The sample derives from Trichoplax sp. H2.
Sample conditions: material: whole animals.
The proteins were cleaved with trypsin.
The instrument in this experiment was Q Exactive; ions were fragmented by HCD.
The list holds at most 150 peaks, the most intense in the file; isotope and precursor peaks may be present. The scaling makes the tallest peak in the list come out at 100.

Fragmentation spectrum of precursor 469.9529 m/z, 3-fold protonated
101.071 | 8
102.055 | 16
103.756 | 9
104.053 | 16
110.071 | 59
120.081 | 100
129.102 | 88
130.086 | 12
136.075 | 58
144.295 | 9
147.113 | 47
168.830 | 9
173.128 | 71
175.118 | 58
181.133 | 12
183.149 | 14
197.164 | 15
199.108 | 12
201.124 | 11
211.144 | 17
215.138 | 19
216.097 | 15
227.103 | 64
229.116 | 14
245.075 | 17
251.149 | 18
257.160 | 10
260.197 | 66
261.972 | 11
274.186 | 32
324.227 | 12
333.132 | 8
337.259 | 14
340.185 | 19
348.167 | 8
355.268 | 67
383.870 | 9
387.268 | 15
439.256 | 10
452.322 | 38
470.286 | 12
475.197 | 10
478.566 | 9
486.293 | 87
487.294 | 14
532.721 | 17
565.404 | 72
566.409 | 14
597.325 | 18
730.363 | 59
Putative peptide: KIIPLLDEPELK, 0.99
PTMs: none
Chemical formula: C66H114N14O19
Share of listed intensity explained: 46%
Bonds covered: 7 of 11
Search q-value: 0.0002
Protein: Aminopeptidase (TRIADDRAFT_35766, B3RU54)
Location: 169-180
Measured neutral mass: 1406.837 Da
Residues the ladder does not order: K1-I3, D7-E8, P9-E10
Interpreted peaks:
147.113 y1+
260.197 y2+
486.293 y4+
730.363 y6+
355.268 b3+
452.322 b4+
565.404 b5+
129.102 y1-H2O+
130.086 y1-NH3+
597.325 y5-H2O+
337.259 b3-H2O+
324.227 internal-IIP
340.185 internal-PEL
439.256 internal-PLLD
102.055 imm(E)
487.294 y4+ M+1
566.409 b5+ M+1